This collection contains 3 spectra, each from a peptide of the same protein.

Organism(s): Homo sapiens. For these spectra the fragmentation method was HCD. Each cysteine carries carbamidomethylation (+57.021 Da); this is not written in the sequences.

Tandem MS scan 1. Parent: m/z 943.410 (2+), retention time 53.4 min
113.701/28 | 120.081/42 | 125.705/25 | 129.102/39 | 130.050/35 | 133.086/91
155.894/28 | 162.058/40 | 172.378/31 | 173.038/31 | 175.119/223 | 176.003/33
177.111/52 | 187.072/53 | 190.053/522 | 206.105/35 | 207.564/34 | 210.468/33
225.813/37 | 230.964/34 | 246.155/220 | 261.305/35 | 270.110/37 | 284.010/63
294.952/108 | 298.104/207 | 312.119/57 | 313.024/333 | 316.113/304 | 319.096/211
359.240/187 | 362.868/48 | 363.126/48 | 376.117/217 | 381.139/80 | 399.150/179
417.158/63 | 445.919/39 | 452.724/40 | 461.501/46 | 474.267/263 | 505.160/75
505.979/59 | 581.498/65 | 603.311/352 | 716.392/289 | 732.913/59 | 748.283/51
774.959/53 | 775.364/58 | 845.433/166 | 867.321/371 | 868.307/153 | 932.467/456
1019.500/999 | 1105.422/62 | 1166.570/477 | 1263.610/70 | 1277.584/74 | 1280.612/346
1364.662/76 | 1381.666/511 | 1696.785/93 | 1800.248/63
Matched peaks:
120.08 immonium F
162.06 a1+
175.12 y1+
187.07 internal EG
190.05 b1+
246.16 y2+
298.10 internal EGE-H2O
312.12 b3-CH4SO+
316.11 internal EGE
319.10 b2+
359.24 y3+
376.12 b3+
417.16 internal EGET
474.27 y4+
505.16 b4+
603.31 y5+
716.39 y6+
775.36 y14-H2O++
845.43 y7+
867.32 b7+
932.47 y8+
1019.50 y9+
1166.57 y10+
1280.61 y11+
1381.67 y12+
Peptide: [Acetyl]-M[Oxidation]EGETNFSSEIEDLAR
Match confidence: 0.99

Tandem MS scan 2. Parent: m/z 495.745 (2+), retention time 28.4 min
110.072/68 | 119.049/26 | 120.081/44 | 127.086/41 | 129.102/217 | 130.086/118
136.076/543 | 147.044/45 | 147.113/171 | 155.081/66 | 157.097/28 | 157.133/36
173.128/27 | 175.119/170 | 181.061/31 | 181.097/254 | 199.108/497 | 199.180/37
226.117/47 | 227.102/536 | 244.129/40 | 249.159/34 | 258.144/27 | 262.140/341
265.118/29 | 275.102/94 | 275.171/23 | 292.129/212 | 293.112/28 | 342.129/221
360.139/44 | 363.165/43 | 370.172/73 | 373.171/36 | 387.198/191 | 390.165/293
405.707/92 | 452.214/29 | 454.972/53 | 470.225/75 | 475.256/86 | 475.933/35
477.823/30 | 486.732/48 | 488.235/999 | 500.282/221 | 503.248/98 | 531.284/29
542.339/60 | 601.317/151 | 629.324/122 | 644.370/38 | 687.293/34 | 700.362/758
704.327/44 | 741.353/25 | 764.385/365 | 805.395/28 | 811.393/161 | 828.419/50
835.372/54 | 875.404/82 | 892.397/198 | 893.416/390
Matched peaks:
129.10 y1-H2O+
130.09 y1-NH3+
136.08 immonium Y
147.11 y1+
199.11 a2+
227.10 b2+
244.13 y2-H2O+
262.14 y2+
265.12 internal EY-CO
275.10 internal EY-H2O
293.11 internal EY
342.13 internal PED
373.17 y3-H2O+
390.17 b3+
470.23 y4-H2O+
475.26 a4+
486.73 prec-H2O++
488.24 y4+
503.25 b4+
601.32 y5+
764.39 y6+
893.42 y7+
Peptide: PEYLPEDK
Match confidence: 0.99
Likely co-fragmented peptide: YQAEIPDR (2+, m/z 496.25): y1+ 175.12, b2+ 292.13, b3+ 363.17, y3+ 387.20, y4+ 500.28, y5+ 629.32, y6+ 700.36, y7+ 828.42

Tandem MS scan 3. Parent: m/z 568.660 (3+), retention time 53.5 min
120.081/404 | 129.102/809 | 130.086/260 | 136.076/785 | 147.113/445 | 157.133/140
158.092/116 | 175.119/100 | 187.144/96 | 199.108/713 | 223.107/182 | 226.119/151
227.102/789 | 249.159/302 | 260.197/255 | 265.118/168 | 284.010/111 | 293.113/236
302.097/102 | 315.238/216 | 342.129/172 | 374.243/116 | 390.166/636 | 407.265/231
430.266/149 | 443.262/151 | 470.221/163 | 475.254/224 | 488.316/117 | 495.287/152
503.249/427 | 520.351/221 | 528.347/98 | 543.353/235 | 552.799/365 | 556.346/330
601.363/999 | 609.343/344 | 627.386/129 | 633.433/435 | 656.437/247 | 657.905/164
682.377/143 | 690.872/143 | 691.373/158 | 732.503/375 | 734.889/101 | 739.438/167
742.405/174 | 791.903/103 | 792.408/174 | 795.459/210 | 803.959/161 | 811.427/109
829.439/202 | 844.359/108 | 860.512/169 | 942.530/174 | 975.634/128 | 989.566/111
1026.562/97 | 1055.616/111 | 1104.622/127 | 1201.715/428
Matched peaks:
120.08 immonium F
129.10 y1-H2O+
130.09 y1-NH3+
136.08 immonium Y
147.11 y1+
199.11 a2+
227.10 b2+
260.20 y2+
265.12 internal EY-CO
293.11 internal EY
342.13 internal PED
374.24 internal IIF
390.17 b3+
407.27 y3+
470.22 internal PEDK
475.25 a4+
488.32 y8++
503.25 b4+
520.35 y4+
601.36 y10++
633.43 y5+
657.91 y11++
682.38 internal PEDKVI
732.50 y6+
739.44 y12++
803.96 y13++
1201.72 y10+
Peptide: PEYLPEDKVIIFLK
Match confidence: 0.99

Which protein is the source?
Mesoderm induction early response protein 1 (MIER1, Q8N108).

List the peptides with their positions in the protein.
MEGETNFSSEIEDLAR (45-60), PEYLPEDK (216-223), PEYLPEDKVIIFLK (216-229).

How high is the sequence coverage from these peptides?
Residue count: 30 covered of 512 total (6%).